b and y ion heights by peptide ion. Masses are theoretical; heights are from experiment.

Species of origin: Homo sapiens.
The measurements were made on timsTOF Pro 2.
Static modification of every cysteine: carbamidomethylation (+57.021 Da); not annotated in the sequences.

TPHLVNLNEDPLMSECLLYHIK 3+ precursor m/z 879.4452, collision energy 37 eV
• 1293.63  86% = y10+
• 1162.59  43% = y9+
• 1133.56  39% = b10+
• 1075.56  34% = y8+
• 946.52  100% = y7+
• 889.49  33% = b8+
• 874.42  62% = y14++
• 845.91  24% = b15++
• 786.49  54% = y6+
• 775.45  50% = b7+
• 752.39  95% = y12++
• 673.40  48% = y5+
• 672.35  91% = b12++
• 662.36  44% = b6+
• 567.28  74% = b10++
• 560.32  44% = y4+
• 449.25  21% = b4+
• 397.26  58% = y3+

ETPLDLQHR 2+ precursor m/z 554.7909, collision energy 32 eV
• 979.53  5% = y8+
• 878.48  42% = y7+
• 797.40  5% = b7+
• 781.43  40% = y6+
• 669.35  32% = b6+
• 668.35  100% = y5+
• 556.26  9% = b5+
• 553.32  41% = y4+
• 441.23  4% = b4+
• 440.24  31% = y3+
• 312.18  10% = y2+

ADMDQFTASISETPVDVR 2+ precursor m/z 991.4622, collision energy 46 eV
• 1421.73  47% = y13+
• 1397.59  42% = b13+
• 1274.66  18% = y12+
• 1173.61  74% = y11+
• 1102.57  68% = y10+
• 1015.54  40% = y9+
• 967.38  37% = b9+
• 902.46  82% = y8+
• 880.35  43% = b8+
• 815.43  74% = y7+
• 809.31  74% = b7+
• 708.27  52% = b6+
• 686.38  14% = y6+
• 585.34  100% = y5+
• 561.20  68% = b5+
• 488.28  69% = y4+
• 433.14  61% = b4+
• 389.21  82% = y3+
• 274.19  44% = y2+

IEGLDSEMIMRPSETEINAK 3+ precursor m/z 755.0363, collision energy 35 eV
• 1075.51  57% = y19++
• 1010.99  65% = y18++
• 988.49  22% = y9+
• 925.93  54% = y16++
• 909.92  64% = b16++
• 868.42  78% = y15++
• 760.38  70% = y13++
• 675.37  37% = y6+
• 528.27  63% = b5+
• 413.24  48% = b4+
• 300.16  100% = b3+

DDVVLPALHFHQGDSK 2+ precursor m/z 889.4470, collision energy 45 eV
• 1349.70  28% = y12+
• 1236.61  42% = y11+
• 1139.56  22% = y10+
• 955.44  15% = y8+
• 823.46  31% = b8+
• 710.37  41% = b7+
• 671.31  26% = y6+
• 542.28  32% = b5+
• 534.25  45% = y5+
• 429.20  100% = b4+
• 330.13  60% = b3+

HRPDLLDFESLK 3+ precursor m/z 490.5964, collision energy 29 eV
• 1210.59  12% = b10+
• 994.51  50% = b8+
• 851.45  5% = y7+
• 847.44  51% = b7+
• 738.37  52% = y6+
• 732.42  26% = b6+
• 666.86  59% = y11++
• 623.34  56% = y5+
• 619.33  48% = b5+
• 605.80  47% = b10++
• 562.28  42% = b9++
• 506.25  60% = b4+
• 476.27  81% = y4+
• 424.22  79% = b7++
• 366.71  100% = b6++
• 347.23  27% = y3+
• 310.17  79% = b5++
• 294.17  45% = b2+
• 260.20  64% = y2+

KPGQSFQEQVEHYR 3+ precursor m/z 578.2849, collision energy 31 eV
• 1507.69  9% = y12+
• 1322.61  6% = y10+
• 1258.61  6% = b11+
• 1235.58  18% = y9+
• 1129.56  10% = b10+
• 1088.51  36% = y8+
• 1030.50  16% = b9+
• 960.45  28% = y7+
• 902.44  17% = b8+
• 831.41  63% = y6+
• 802.88  41% = y13++
• 773.39  35% = b7+
• 754.35  22% = y12++
• 725.84  7% = y11++
• 703.35  71% = y5+
• 698.34  11% = b12++
• 661.81  12% = y10++
• 645.34  24% = b6+
• 618.29  12% = y9++
• 604.28  100% = y4+
• 565.29  15% = b10++
• 544.76  15% = y8++
• 515.75  9% = b9++
• 498.27  12% = b5+
• 480.73  8% = y7++
• 475.24  57% = y3+
• 451.72  16% = b8++
• 416.21  16% = y6++
• 411.24  11% = b4+
• 387.20  20% = b7++
• 352.18  15% = y5++
• 338.18  22% = y2+
• 323.17  2% = b6++
• 302.65  13% = y4++
• 283.18  10% = b3+
• 226.15  6% = b2+

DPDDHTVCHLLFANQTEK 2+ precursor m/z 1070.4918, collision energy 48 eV
• 1303.57  58% = b11+
• 1190.49  39% = b10+
• 1077.41  60% = b9+
• 1063.58  64% = y9+
• 950.49  58% = y8+
• 940.35  64% = b8+
• 837.41  88% = y7+
• 690.34  89% = y6+
• 681.25  66% = b6+
• 619.30  64% = y5+
• 505.26  79% = y4+
• 377.20  100% = y3+

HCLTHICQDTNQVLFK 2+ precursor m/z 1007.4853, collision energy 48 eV
• 1502.74  31% = y12+
• 964.51  44% = y8+
• 922.40  75% = b7+
• 849.48  67% = y7+
• 762.37  78% = b6+
• 649.29  100% = b5+
• 411.18  61% = b3+
• 407.27  43% = y3+

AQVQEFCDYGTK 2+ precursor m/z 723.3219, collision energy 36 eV
• 1246.54  27% = y10+
• 1147.47  39% = y9+
• 1141.46  78% = b9+
• 1019.41  69% = y8+
• 890.37  50% = y7+
• 743.30  71% = y6+
• 583.27  50% = y5+
• 468.25  50% = y4+
• 305.18  65% = y3+
• 299.17  100% = b3+

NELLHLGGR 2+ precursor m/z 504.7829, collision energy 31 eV
• 894.52  30% = y8+
• 765.47  71% = y7+
• 720.40  34% = b6+
• 652.39  80% = y6+
• 607.32  32% = b5+
• 539.30  100% = y5+
• 470.26  21% = b4+
• 402.25  89% = y4+
• 357.18  31% = b3+
• 289.16  34% = y3+

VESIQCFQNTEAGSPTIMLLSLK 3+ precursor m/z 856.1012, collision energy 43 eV
• 1574.85  35% = y15+
• 1464.64  33% = b13+
• 1359.76  67% = y13+
• 1230.71  34% = y12+
• 1207.54  32% = b10+
• 1159.68  83% = y11+
• 1106.49  37% = b9+
• 1102.65  39% = y10+
• 1015.62  36% = y9+
• 992.45  35% = b8+
• 918.57  35% = y8+
• 864.39  47% = b7+
• 851.96  39% = y16++
• 817.52  61% = y7+
• 717.32  27% = b6+
• 704.44  44% = y6+
• 573.40  83% = y5+
• 557.29  59% = b5+
• 551.83  53% = y10++
• 508.31  65% = y9++
• 460.31  86% = y4+
• 429.23  40% = b4+
• 347.23  100% = y3+